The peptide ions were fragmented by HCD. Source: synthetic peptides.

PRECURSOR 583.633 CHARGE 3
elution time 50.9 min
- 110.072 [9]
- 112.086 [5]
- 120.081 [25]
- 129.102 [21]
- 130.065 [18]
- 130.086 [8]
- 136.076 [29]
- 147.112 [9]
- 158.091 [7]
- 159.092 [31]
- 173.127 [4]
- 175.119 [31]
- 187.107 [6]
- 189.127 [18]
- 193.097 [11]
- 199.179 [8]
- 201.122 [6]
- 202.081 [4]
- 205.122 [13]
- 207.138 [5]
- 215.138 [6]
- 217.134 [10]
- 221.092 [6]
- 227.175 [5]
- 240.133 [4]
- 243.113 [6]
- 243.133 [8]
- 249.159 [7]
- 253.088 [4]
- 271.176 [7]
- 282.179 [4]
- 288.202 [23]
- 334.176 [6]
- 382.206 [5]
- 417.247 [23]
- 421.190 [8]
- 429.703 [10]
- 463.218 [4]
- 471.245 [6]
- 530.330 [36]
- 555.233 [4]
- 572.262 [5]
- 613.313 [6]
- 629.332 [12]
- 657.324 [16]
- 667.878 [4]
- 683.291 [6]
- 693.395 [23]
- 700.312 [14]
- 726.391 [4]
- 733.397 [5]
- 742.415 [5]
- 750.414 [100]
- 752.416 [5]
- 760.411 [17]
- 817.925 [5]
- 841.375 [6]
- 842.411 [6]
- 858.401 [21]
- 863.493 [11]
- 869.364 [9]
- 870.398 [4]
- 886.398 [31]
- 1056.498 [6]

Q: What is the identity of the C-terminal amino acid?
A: The residue is arginine (R).

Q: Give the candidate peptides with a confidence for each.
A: NDWRAGWIGYLELR
Reliability: near certain, 99%
Runners-up: none

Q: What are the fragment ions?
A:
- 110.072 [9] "none"
- 112.086 [5] "R-NH3 immonium"
- 120.081 [25] "none"
- 129.102 [21] "none"
- 130.065 [18] "none"
- 130.086 [8] "none"
- 136.076 [29] "Y immonium"
- 147.112 [9] "none"
- 158.091 [7] "y1-NH3"
- 159.092 [31] "W immonium"
- 173.127 [4] "none"
- 175.119 [31] "y1"
- 187.107 [6] "none"
- 189.127 [18] "none"
- 193.097 [11] "int GY-CO"
- 199.179 [8] "none"
- 201.122 [6] "none"
- 202.081 [4] "a2"
- 205.122 [13] "none"
- 207.138 [5] "none"
- 215.138 [6] "int LE-CO"
- 217.134 [10] "none"
- 221.092 [6] "int GY"
- 227.175 [5] "none"
- 240.133 [4] "none"
- 243.113 [6] "none"
- 243.133 [8] "int LE"
- 249.159 [7] "none"
- 253.088 [4] "none"
- 271.176 [7] "y2-NH3"
- 282.179 [4] "none"
- 288.202 [23] "y2"
- 334.176 [6] "int IGY"
- 382.206 [5] "none"
- 417.247 [23] "y3"
- 421.190 [8] "none"
- 429.703 [10] "none"
- 463.218 [4] "int GYLE"
- 471.245 [6] "int WRAG"
- 530.330 [36] "y4"
- 555.233 [4] "b4-NH3"
- 572.262 [5] "b4"
- 613.313 [6] "none"
- 629.332 [12] "none"
- 657.324 [16] "none"
- 667.878 [4] "none"
- 683.291 [6] "b6-NH3"
- 693.395 [23] "y5"
- 700.312 [14] "b6"
- 726.391 [4] "none"
- 733.397 [5] "y6-NH3"
- 742.415 [5] "none"
- 750.414 [100] "y6"
- 752.416 [5] "none"
- 760.411 [17] "y12^2+"
- 817.925 [5] "y13^2+"
- 841.375 [6] "none"
- 842.411 [6] "none"
- 858.401 [21] "a7"
- 863.493 [11] "y7"
- 869.364 [9] "b7-NH3"
- 870.398 [4] "none"
- 886.398 [31] "b7"
- 1056.498 [6] "b9"

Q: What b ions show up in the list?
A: b4, b6, b7 and b9.

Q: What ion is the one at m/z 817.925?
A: The peak at m/z 817.925 comes from y13^2+, that is, the last 13 residues (DWRAGWIGYLELR), charge 2+.

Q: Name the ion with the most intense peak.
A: Ion: y6. m/z: 750.414. Corresponds to the last 6 residues (GYLELR), charge 1+.

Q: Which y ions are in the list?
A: y1, y2, y3, y4, y5, y6, y7, y12 and y13.